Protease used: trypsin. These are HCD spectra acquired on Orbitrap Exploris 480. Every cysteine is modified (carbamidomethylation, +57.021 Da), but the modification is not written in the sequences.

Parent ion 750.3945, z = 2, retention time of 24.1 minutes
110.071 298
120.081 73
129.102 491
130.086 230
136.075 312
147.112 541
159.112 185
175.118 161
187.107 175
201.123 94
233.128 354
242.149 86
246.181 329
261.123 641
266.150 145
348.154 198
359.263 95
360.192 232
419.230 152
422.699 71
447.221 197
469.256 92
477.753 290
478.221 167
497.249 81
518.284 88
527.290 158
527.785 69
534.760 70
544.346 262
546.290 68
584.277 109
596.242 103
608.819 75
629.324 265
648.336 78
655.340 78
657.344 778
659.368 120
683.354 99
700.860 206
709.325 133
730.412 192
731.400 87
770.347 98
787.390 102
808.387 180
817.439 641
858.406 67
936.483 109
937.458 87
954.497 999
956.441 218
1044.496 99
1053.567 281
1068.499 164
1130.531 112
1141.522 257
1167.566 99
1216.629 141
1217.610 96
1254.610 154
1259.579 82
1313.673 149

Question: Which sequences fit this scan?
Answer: VSPYVHSADGQIVK
Confidence in the match: very high

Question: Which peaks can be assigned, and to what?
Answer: immonium H at 110.071, y1-H2O at 129.102, y1-NH3 at 130.086, immonium Y at 136.075, y1 at 147.112, a2 at 159.112, b2 at 187.107, internal PY-CO at 233.128, internal QI at 242.149, y2 at 246.181, internal PY at 261.123, b3-H2O at 266.150, internal SPY at 348.154, y3 at 359.263, internal PYV at 360.192, a4 at 419.230, b4 at 447.221, y9^2 at 477.753, internal PYVH at 497.249, y10-H2O^2 at 518.284, y10^2 at 527.290, y5 at 544.346, b5 at 546.290, y11^2 at 608.819, y12-H2O^2 at 648.336, y12^2 at 657.344, y6 at 659.368, b6 at 683.354, y13^2 at 700.860, y7 at 730.412, y8 at 817.439, y9-H2O at 936.483, y9 at 954.497, b9 at 956.441, y10 at 1053.567, b11 at 1141.522, y11 at 1216.629, b12 at 1254.610, y12 at 1313.673

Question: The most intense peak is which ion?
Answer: Assignment for m/z 954.497: y9, i.e. the last 9 residues (HSADGQIVK), charge 1+.

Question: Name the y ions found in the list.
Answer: y1, y2, y3, y5, y6, y7, y8, y9, y10, y11, y12 and y13.

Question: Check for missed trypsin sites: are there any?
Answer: None.

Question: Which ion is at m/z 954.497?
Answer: The annotation at m/z 954.497 is y9, which stands for the last 9 residues (HSADGQIVK), charge 1+.